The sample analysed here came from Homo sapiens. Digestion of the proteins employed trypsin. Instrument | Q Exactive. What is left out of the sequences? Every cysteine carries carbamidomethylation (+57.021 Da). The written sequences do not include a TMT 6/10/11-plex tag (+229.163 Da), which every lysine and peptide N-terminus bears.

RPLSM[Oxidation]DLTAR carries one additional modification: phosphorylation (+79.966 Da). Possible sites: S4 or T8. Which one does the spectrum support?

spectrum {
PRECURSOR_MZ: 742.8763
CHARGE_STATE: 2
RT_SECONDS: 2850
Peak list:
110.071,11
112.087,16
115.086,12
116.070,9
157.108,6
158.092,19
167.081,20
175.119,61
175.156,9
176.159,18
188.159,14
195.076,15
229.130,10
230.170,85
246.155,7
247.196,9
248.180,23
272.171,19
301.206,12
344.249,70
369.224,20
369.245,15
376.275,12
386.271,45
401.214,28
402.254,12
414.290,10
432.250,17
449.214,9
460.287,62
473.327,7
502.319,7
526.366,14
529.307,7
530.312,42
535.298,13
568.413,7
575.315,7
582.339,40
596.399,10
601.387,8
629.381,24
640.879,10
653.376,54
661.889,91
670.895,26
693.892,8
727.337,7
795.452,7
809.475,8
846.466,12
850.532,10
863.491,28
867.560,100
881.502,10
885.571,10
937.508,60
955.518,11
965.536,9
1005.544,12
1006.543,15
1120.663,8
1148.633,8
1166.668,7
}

Assigned site S4: RPLS[Phospho]M[Oxidation]DLTAR. For y4 at 460.287 and y5 at 575.315, S4 gives a match and placement on T8 gives none.

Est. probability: 0.99
Peak annotations: 175.119 y1; 246.155 y2; 460.287 y4; 575.315 y5; 386.271 b1; 157.108 y1-H2O; 158.092 y1-NH3; 229.130 y2-NH3; 568.413 a3; 693.892 precursor-H3PO4++; 112.087 imm R-NH3; 230.170 tag ion